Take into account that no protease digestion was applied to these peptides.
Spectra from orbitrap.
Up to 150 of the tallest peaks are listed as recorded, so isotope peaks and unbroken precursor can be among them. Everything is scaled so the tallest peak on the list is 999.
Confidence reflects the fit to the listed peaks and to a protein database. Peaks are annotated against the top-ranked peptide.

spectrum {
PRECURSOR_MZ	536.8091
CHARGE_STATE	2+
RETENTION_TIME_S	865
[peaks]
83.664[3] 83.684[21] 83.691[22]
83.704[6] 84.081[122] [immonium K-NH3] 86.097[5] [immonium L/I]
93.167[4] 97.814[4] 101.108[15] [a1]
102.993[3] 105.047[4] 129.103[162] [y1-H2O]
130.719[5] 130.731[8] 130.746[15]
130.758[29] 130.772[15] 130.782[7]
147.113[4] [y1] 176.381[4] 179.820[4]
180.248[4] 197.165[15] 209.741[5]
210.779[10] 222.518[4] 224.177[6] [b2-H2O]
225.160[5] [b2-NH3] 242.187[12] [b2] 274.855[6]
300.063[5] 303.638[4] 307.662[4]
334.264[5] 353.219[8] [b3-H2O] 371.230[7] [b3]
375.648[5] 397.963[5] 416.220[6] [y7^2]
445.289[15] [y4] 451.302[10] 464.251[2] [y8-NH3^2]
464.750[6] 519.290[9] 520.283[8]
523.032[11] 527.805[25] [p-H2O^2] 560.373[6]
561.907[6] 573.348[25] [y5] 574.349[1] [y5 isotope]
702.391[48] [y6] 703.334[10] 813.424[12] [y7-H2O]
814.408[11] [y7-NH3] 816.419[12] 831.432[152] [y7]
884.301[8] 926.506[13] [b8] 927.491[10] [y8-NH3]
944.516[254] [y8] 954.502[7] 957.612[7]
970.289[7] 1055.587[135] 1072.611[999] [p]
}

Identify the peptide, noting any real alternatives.
KLEEQARAK
Conf.: 99%

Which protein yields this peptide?
Src substrate cortactin (CTTN, Q14247), residues 390 to 398.

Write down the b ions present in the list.
b2, b3 and b8.